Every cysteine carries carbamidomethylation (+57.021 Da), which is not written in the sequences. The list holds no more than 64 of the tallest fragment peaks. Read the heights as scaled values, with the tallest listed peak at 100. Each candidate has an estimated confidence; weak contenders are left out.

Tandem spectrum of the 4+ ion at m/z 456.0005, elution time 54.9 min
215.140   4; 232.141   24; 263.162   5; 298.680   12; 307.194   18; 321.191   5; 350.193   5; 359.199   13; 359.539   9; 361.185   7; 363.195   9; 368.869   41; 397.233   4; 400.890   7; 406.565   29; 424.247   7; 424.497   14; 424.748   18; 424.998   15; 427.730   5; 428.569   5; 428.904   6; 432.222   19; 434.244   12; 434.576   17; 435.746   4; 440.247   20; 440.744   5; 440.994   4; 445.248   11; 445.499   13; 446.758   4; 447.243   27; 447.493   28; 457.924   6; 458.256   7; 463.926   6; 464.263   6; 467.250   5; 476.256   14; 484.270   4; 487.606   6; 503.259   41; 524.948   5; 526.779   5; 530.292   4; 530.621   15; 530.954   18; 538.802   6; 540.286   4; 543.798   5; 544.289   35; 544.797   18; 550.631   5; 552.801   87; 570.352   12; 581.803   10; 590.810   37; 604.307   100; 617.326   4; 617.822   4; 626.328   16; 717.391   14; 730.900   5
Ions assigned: internal IT (215.140), y2 (232.141), b5^2+ (321.191), y7-H2O^2+ (350.193), y7^2+ (359.199), y3 (361.185), b10^3+ (368.869), b11^3+ (406.565), y8^2+ (427.730), y4 (432.222), b8^2+ (435.746), b12^3+ (440.247), b13^3+ (463.926), b13^3+ isotope (464.263), y9-H2O^2+ (467.250), y9^2+ (476.256), b9^2+ (484.270), b14^3+ (487.606), y5 (503.259), y10^2+ (526.779), b15^3+ (530.621), b15^3+ isotope (530.954), b10-H2O^2+ (543.798), b10-NH3^2+ (544.289), y16^3+ (550.631), b10^2+ (552.801), y12-H2O^2+ (581.803), y12^2+ (590.810), y6 (604.307), y13-H2O^2+ (617.326), y13^2+ (626.328), y7 (717.391), b14^2+ (730.900)
Peptide: [Carbamyl]-KREIAGATPHITAAEGR (25%); alternatively K[Carbamyl]REIAGATPHITAAEGR (20%); alternatively none of these (55%)
The peaks do not settle the modification site.

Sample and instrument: Source species: Mus musculus. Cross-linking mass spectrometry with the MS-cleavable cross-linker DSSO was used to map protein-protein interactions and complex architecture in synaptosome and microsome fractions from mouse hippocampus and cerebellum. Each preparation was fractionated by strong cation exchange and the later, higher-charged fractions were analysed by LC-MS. Sample details: run type: fraction series; strain: C57BL/6; material: cerebellum; extract: synaptosome fraction; treatment: DSSO cross-linking; fraction: SCX fraction 19. Protein digestion was performed with trypsin. Fragment spectra were generated by CID and measured on LTQ Orbitrap Elite.